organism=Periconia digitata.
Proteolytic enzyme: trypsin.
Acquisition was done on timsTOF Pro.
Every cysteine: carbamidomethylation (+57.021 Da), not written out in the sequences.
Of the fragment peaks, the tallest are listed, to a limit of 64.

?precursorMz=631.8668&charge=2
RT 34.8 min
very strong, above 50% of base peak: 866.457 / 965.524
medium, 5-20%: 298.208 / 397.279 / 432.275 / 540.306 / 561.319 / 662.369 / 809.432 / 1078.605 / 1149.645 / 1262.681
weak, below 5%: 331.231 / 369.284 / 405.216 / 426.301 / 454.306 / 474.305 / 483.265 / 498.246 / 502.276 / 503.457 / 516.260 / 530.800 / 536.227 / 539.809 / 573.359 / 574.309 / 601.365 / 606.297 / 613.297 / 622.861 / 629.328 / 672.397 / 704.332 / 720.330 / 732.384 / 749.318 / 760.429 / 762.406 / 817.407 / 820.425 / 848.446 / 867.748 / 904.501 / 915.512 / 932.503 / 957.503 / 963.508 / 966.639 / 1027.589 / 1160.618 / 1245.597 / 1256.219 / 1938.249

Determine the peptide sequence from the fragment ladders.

Charge 2+ and m/z 631.8668 put the neutral mass of the precursor at 1261.719 Da.

y series, C-terminal residue first, counted from water plus a proton (19.018):
y 331.231: +312.213 = maybe R + R
y 432.275: +101.044 = T
y 561.319: +129.044 = E
y 662.369: +101.050 = T
y 809.432: +147.063 = F
y 866.457: +57.025 = G
y 965.524: +99.067 = V
y 1078.605: +113.081 = L/I
y 1149.645: +71.040 = A
Beyond the last y ion, up to the whole peptide (MH+): 113.08 = L/I

b series, read from the N-terminus, beginning at a proton (1.007):
b 298.208: +297.201 = a gap that this step does not resolve
b 397.279: +99.071 = V
b 454.306: +57.027 = G
b 601.365: +147.059 = F
b 932.503: +331.138 = a gap that this step does not resolve
The whole peptide (MH+ - H2O) lies 312.21 above the last b ion, matching maybe R + R

The steps fix LALVGFTET{312.213}, where a mass stands for residues that they leave open. Leu and Ile weigh the same, so both are written L.

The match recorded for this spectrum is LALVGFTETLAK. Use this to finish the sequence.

312.213: LAK, 312.216 by calculation
Whole peptide: calculated 1261.728 Da, measured 1261.719.

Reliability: 99%
Peak identities: 866.457 (y8), 965.524 (y9), 809.432 (y7), 1078.605 (y10), 1149.645 (y11), 662.369 (y6), 432.275 (y4), 397.279 (b4), 298.208 (b3), 561.319 (y5), 601.365 (b6), 483.265 (y9++), 539.809 (y10++), 622.861 (precursor-H2O++), 369.284 (a4), 904.501 (a9), 454.306 (b5), 405.216 (y7++), 848.446 (y8-H2O), 530.800 (y10-H2O++), 1027.589 (b10-H2O), 331.231 (y3), 932.503 (b9), 426.301 (a5)